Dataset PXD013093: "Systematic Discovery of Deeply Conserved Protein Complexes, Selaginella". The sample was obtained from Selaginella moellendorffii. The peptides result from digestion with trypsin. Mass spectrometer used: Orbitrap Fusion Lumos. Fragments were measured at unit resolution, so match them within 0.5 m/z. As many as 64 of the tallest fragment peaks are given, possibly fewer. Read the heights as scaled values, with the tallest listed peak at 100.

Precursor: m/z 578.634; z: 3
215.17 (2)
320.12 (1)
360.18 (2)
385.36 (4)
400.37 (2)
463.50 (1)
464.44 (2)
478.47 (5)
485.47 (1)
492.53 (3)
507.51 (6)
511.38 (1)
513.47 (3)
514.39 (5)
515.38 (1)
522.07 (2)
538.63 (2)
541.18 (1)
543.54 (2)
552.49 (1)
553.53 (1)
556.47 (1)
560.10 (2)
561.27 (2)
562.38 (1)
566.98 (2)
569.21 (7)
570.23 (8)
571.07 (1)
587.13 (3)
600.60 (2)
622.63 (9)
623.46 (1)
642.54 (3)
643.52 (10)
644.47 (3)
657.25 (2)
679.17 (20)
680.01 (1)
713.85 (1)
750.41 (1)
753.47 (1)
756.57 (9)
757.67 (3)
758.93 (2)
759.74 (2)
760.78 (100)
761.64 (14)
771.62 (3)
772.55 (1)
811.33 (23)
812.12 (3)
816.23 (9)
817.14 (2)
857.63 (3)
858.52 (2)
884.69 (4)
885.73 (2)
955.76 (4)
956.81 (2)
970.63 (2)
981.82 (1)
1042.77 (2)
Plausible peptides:
  ITYIAPHGQYSLQDK 0.98
Chemical formula: C79H120N20O24
Share of listed intensity explained: 49%
Bond coverage: 5 of 14
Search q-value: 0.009
Protein's organism: Selaginella moellendorffii
Precursor neutral mass: 1732.880 Da
Residues whose order the peaks leave open: P6-K15
Assignments: 215.17 b2, 360.18 b3-H2O, 587.13 y10^2, 622.63 y11^2, 679.17 y12^2, 760.78 y13^2, 811.33 y14^2